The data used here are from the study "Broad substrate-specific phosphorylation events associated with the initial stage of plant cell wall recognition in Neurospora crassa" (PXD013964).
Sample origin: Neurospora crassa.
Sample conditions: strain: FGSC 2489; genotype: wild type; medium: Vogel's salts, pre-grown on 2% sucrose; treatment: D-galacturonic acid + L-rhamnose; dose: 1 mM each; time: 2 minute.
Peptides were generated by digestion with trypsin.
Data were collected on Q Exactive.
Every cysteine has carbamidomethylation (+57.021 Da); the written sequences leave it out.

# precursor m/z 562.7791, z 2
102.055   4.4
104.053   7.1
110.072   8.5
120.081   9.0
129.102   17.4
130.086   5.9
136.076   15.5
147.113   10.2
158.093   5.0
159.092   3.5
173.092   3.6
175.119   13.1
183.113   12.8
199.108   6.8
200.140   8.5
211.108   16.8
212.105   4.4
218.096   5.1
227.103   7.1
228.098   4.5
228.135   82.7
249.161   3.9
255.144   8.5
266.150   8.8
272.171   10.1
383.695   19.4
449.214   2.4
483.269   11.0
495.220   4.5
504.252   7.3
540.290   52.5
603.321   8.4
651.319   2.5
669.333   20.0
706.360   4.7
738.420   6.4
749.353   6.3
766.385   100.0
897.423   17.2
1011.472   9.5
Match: INMPEGPNPR (0.99)
Modifications: none
Calculated monoisotopic mass: 1123.5444 Da
Matched intensity: 76%
Cleavages seen: 8 of 9
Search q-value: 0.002
Precursor neutral mass: 1123.544 Da
Peptide ends: one end was not made by the enzyme
Stretches of unproven order: P7-N8
Fragment matches: 102.055 imm(E); 104.053 imm(M); 158.093 y1-NH3; 175.119 y1; 199.108 internal PE-CO; 200.140 a2; 211.108 b2-NH3; 212.105 internal PN; 227.103 internal PE; 228.135 b2; 255.144 y2-NH3; 272.171 y2; 383.695 y7^2; 449.214 y8^2; 483.269 y4; 495.220 internal PEGPN; 540.290 y5; 651.319 y6-H2O; 669.333 y6; 749.353 y7-NH3; 766.385 y7; 897.423 y8; 1011.472 y9